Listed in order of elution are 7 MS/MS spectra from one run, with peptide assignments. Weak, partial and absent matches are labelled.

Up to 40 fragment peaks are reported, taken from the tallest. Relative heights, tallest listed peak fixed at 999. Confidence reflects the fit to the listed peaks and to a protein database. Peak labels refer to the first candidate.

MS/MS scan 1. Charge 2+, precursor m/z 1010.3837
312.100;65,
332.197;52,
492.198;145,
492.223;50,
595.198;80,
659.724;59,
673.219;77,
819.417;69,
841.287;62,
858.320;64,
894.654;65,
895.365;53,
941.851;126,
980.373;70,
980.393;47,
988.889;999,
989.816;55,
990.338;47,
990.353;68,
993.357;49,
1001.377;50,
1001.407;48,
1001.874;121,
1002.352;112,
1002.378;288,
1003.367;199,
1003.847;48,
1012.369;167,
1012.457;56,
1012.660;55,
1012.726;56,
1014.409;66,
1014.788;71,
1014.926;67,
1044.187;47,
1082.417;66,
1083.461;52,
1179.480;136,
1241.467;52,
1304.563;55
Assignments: 1179.480 y9 | 941.851 y15++ | 673.219 b5 | 1001.407 parent-H2O++ | 1001.874 parent-NH3++ | 1002.378 parent-NH3++ isotope
Rank 1: HSQC(cam)C(cam)PAKDNQC(cam)C(cam)PSK(carb), 25% / HSQC(cam)C(cam)PAK(carb)DNQC(cam)C(cam)PSK, 15% / other, 60%
Localization is not certain.

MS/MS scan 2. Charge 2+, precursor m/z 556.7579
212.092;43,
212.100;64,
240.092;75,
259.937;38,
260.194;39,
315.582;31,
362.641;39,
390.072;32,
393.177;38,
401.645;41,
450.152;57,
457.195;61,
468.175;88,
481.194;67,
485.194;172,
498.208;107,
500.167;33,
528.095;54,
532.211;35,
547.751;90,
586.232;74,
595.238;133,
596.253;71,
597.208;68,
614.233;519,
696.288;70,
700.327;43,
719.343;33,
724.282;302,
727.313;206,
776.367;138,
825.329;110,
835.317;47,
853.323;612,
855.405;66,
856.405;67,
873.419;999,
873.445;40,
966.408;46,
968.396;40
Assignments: 260.194 y2 +IK | 719.343 y6 | 776.367 y7 +G | 873.419 y8 +P | 240.092 b2 +QE(-h2o) | 481.194 b5 +PGS | 595.238 b6 +N | 724.282 b7 +E | 853.323 b8 +E | 966.408 b9 +I | 855.405 y8-H2O | 856.405 y8-NH3 | 835.317 b8-H2O | 212.100 a2 | 696.288 a7 | 825.329 a8 | 547.751 parent-H2O++ | 485.194 int PGSNE | 614.233 int PGSNEE
Rank 1: QE(-h2o)PGSNEEIK, 90%
PTMs: dehydration on E2
Theoretical neutral mass: 1111.5146 Da

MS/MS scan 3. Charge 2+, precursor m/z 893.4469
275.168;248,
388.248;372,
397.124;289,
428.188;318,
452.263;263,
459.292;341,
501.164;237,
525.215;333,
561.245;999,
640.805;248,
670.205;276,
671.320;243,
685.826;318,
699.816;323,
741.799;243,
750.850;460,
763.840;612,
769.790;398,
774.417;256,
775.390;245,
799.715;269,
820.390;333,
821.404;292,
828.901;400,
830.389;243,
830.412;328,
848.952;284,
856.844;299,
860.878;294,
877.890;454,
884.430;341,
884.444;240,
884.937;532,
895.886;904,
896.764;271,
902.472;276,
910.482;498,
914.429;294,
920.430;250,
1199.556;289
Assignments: 388.248 y4 | 459.292 y5 +A | 910.482 b8 | 1199.556 b10 +C(cam)E | 699.816 b13++ +GAA | 820.390 b16++ +AGL | 884.444 parent-H2O++ | 884.937 parent-NH3++
Rank 1: PPVPRPEHC(cam)EGAAAGLK, 75% / other, 25%

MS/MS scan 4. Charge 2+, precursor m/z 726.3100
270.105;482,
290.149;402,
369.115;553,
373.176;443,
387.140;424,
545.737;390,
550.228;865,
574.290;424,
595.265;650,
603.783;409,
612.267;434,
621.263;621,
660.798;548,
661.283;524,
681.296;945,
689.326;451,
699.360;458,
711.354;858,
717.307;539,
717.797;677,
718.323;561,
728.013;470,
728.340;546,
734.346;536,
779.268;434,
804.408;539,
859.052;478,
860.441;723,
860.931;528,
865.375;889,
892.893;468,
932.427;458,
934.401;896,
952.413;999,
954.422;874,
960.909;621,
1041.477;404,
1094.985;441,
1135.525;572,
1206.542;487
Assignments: 550.228 y4 | 621.263 y5 +A | 734.346 y6 +L | 865.375 y7 +M | 952.413 y8 +S | 660.798 y12++ | 934.401 y8-H2O | 1206.542 y11-NH3 | 603.783 y11-NH3++ | 717.307 parent-H2O++ | 717.797 parent-NH3++
Rank 1: MD(-h2o)ASLSMLANC(cam)EK, 50% / MDAS(-h2o)LSMLANC(cam)EK, 25% / MDASLS(-h2o)MLANC(cam)EK, 10%
Localization is not certain.

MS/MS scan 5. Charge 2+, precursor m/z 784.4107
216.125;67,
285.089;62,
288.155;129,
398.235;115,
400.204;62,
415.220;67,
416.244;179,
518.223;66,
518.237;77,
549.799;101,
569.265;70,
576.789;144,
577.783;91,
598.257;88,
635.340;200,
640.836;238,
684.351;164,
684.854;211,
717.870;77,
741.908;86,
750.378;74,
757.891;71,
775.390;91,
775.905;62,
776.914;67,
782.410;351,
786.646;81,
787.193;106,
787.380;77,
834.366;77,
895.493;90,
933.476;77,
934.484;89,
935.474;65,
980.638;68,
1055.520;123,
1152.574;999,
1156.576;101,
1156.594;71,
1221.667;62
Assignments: 635.340 y5 | 782.410 y6 +F | 895.493 y7 +I | 1055.520 y8 +C(cam) | 1152.574 y9 +P | 576.789 y9++ | 640.836 y10++ +K | 684.351 y11++ +S | 288.155 b3 +SLS | 416.244 b4 +K | 933.476 b8 | 398.235 b4-H2O | 518.237 int PC(cam)IF | 684.854 y11++ isotope | 934.484 b8 isotope
Rank 1: SLSKPC(cam)IFPSIYR, 99%
PTMs: carbamidomethylation on C6
Theoretical neutral mass: 1566.8228 Da
Termini: one end was not made by the enzyme

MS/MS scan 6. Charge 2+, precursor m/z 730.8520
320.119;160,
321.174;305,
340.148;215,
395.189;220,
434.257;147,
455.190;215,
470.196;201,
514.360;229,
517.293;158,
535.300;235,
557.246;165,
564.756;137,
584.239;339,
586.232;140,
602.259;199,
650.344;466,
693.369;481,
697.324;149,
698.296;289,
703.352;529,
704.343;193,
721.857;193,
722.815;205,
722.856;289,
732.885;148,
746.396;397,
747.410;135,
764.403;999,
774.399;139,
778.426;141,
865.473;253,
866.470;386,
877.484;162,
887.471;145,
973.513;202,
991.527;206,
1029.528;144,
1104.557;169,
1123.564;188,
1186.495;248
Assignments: 703.352 y6 | 320.119 b3 +FGD | 1186.495 b10 | 1123.564 y9-H2O | 721.857 parent-H2O++
Rank 1: FGDYFKPESDKK, 40% / other, 60%

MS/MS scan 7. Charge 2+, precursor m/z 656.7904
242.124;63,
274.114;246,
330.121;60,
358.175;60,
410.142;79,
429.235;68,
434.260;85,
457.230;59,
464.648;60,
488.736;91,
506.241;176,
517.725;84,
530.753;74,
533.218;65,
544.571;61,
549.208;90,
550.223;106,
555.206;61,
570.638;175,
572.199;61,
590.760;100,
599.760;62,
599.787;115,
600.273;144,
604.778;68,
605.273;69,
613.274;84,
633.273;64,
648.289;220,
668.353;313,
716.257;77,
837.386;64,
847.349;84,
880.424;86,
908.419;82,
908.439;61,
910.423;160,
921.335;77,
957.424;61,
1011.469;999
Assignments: 434.260 y4 | 668.353 y6 +SF | 880.424 y8 +T(-h2o)E | 1011.469 y9 +M | 506.241 y9++ | 590.760 y10-NH3++ | 274.114 a2 | 648.289 parent-NH3++
Rank 1: DWMT(-h2o)ESFSSLK, 25% / DWMTE(-h2o)SFSSLK, 15% / other, 60%
Localization is not certain.

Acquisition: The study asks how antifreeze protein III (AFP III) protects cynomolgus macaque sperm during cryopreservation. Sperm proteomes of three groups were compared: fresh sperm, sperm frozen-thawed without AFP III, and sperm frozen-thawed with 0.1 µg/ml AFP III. Sample details: organism: Macaca fascicularis; material: sperm. Proteins were subjected to digestion with trypsin. Spectra were acquired on timsTOF Pro.